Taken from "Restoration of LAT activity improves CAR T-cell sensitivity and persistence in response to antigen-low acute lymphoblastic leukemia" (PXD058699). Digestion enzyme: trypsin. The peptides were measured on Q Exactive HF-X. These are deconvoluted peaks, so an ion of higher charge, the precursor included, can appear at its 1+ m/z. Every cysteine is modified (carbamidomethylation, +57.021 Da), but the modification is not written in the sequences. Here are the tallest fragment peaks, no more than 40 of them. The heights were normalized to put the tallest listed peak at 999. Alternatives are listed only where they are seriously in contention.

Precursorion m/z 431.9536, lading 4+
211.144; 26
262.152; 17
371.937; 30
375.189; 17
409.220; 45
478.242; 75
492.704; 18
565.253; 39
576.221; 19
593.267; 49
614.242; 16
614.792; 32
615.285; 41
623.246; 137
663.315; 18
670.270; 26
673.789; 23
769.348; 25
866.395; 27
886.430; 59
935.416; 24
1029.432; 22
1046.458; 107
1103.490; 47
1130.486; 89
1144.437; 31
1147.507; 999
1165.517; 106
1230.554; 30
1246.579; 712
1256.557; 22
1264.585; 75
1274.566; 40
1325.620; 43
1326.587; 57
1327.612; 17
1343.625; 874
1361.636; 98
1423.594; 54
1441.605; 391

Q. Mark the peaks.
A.
211.144 internal-LP
262.152 y2
375.189 y6-H3PO4++
409.220 y3
478.242 y4-H3PO4
492.704 y7++
576.221 y4
593.267 y5-H3PO4
614.242 y9-H2O++
623.246 y9++
886.430 y7-H3PO4
1046.458 y8-H3PO4
1144.437 y8
1147.507 y9-H3PO4
1246.579 y10-H3PO4
1343.625 y11-H3PO4
1423.594 y11-H2O
1441.605 y11

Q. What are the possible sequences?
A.
#1 AVLPVTCHRDS[Phospho]FSR [very strong]